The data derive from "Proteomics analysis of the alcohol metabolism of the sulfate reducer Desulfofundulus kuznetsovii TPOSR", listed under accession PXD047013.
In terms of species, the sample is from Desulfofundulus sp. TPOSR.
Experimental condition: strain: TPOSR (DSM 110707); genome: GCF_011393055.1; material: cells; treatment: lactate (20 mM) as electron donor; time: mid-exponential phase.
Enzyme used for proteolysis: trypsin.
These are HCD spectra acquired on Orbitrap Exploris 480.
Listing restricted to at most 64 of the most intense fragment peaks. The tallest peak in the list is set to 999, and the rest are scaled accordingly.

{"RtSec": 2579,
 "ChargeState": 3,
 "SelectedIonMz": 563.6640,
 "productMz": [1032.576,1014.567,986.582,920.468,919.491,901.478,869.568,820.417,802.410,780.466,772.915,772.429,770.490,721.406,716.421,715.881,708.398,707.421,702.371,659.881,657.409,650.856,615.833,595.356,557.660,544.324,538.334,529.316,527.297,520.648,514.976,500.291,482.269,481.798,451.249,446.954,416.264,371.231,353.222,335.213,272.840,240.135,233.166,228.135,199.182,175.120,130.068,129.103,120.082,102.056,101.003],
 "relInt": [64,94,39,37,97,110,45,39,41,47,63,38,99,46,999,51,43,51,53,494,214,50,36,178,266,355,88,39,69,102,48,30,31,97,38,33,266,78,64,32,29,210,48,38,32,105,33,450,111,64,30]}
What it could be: no peptide assigned